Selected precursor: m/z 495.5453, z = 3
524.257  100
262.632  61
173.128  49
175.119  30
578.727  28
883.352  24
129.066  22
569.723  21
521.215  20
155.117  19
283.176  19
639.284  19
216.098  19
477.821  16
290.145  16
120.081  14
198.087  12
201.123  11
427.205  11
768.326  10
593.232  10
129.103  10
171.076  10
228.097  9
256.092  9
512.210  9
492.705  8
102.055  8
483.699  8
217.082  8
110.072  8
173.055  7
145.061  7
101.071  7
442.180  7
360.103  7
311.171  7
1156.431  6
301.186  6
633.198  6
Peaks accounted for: y1 (175.119) | y2 (290.145) | y3 (427.205) | y4 (524.257) | y4(2+) (262.632) | y5 (639.284) | y6 (768.326) | y7 (883.352) | y7(2+) (442.180) | y8(2+) (492.705) | y9(2+) (521.215) | y10(2+) (578.727) | b2 (129.066) | b3 (216.098) | y8-H2O(2+) (483.699) | y9-H2O(2+) (512.210) | y10-H2O(2+) (569.723) | b3-H2O (198.087) | b4-H2O (311.171) | a2 (101.071) | int(GS) (145.061) | int(DG) (173.055) | int(SI-CO) (173.128) | int(SI) (201.123) | int(TD) (217.082) | int(DED) (360.103) | immonium E (102.055) | immonium H (110.072)
Ranked matches:
1. AGSIDGTDEDPHDR - 99%
Mods: none; Formula: C58H89N19O27; Theoretical neutral mass: 1483.6175 Da; Error: -2.3 ppm; Explained intensity: 80%; Organism: Homo sapiens; Stretches of unproven order: A1-G2

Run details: Taxonomy: Homo sapiens. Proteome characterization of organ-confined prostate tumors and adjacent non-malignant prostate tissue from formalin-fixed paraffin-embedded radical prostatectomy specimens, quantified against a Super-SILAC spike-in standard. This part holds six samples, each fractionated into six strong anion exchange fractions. Cleaved with trypsin. The data were collected using HCD fragmentation.